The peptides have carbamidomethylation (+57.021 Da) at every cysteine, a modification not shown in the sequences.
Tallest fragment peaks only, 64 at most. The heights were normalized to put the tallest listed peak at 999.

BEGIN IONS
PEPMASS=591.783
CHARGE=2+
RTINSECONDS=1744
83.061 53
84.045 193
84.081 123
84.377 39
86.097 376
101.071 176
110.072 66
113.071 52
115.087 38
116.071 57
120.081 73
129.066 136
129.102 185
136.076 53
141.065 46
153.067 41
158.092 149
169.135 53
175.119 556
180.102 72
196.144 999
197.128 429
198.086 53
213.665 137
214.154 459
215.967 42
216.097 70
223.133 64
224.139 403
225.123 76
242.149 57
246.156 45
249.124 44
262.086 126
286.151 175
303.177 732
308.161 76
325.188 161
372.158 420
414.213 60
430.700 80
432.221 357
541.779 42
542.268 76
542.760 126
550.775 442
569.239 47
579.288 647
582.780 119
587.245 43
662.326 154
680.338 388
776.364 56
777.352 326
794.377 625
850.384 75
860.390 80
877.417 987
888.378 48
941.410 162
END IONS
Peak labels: 877.42 (y8-CH4SO), 303.18 (y3), 579.29 (y5), 794.38 (y7), 175.12 (y1), 214.15 (a2), 372.16 (b3-NH3), 224.14 (b2-H2O), 680.34 (y6), 86.10 (imm L/I), 432.22 (y4), 777.35 (y7-NH3), 84.05 (imm E-H2O), 101.07 (a1), 286.15 (y3-NH3), 941.41 (y8), 325.19 (b3-CH4SO), 662.33 (y6-H2O), 158.09 (y1-NH3), 129.07 (internal GA), 262.09 (internal M(+15.99)N), 582.78 (precursor-H2O++), 225.12 (b2-NH3), 120.08 (imm F), 216.10 (internal NT), 414.21 (y4-H2O), 242.15 (b2), 776.36 (y7-H2O), 198.09 (internal NT-H2O), 246.16 (y2), 249.12 (internal TF), 587.25 (b5-NH3)
Ranked matches:
- QLM(+15.99)NTFEGAR (secure)
Theoretical neutral mass: 1181.5499 Da
Backbone bonds with an ion: 8 of 9
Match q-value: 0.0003
Protein match: Acyl-CoA dehydrogenase domain-containing protein (HYPDE_23628, N0B796)
Location: 411-420
Observed mass: 1181.551 Da
Residues the ladder does not order: Q1-L2

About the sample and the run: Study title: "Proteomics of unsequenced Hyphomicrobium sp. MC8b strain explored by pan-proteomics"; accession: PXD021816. The sample originates from Hyphomicrobium sp. MC8b. Proteolysis was carried out with trypsin. Mass spectrometer used: Q Exactive HF.